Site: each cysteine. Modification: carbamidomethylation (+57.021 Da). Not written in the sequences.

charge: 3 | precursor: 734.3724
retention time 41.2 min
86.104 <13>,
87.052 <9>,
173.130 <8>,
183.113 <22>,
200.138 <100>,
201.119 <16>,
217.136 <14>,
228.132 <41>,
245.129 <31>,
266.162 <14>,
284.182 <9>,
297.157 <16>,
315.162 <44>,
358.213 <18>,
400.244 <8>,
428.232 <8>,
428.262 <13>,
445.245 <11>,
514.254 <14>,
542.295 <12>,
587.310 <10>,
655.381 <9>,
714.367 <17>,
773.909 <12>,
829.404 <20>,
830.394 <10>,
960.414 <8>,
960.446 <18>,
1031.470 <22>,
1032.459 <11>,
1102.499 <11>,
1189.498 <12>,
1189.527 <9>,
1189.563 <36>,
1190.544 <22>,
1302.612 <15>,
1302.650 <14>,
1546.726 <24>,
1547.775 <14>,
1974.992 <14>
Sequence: NISLNIPFISAAMDTVTEHK - secure, 99%
Modified residues: none
Formula: C97H157N25O31S
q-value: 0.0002
Organism: Helicobacter pylori
Order not fixed by the main ion series: N1-I2, L4-N5, P7-F8, T15-V16, T17-K20
Peak identities: a2 200.138, b3 315.162, b2 228.132, y11 1189.563, y14 1546.726, y9 1031.470, y7 829.404, y8 960.446, y6 714.367, b3-18 297.157, y12 1302.650, y4 514.254, b5 542.295, y10 1102.499, internal-PFISAA 587.310, b6 655.381

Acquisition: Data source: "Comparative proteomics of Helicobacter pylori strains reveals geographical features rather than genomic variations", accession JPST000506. Recorded for this sample: organism: Helicobacter pylori. Proteolysis: trypsin.